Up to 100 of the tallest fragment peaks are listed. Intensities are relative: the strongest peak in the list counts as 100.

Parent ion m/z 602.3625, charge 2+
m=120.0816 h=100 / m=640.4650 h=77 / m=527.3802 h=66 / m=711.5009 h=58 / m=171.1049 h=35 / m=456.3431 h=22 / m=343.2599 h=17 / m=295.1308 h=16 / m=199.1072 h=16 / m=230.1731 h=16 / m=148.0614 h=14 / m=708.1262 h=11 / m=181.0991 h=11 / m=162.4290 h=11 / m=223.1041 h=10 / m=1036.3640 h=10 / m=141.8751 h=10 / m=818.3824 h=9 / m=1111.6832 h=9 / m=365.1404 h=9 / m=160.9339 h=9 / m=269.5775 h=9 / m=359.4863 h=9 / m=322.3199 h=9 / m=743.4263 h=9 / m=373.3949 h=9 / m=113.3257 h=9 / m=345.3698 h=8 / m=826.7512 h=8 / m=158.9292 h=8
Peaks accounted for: 148.06 -> y_1 +E | 295.13 -> y_2 +F | 343.26 -> b_1 +(+229.16)-I | 456.34 -> b_2 +L | 527.38 -> b_3 +A | 640.47 -> b_4 +L | 711.50 -> b_5 +A | 120.08 -> imm(F) | 230.17 -> tag ion
Candidate: (+229.16)-ILALAPTFE
Posterior probability: 99%
PTMs: a TMT 6/10/11-plex tag on the N-terminus | Elemental formula: C55[13C]4H95N10[15N]O15 | Precursor mass error: -0.8 ppm | Cleavages seen: 7 of 8 | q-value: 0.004 | Neutral mass: 1202.710 Da | Cleavage: one end was not made by the enzyme | Residues whose order the peaks leave open: P6-T7

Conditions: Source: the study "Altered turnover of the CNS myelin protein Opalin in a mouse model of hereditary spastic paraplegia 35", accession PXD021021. Sample source (organism): Mus musculus. Sample conditions: material: brain myelin; mixed conditions: wild type and FA2H knockout at 6, 13 and 17 months. Digestion was done with trypsin. Data were collected on LTQ Orbitrap Velos. The peak lists were processed by MaxQuant, which moves fragments of known charge to their 1+ m/z.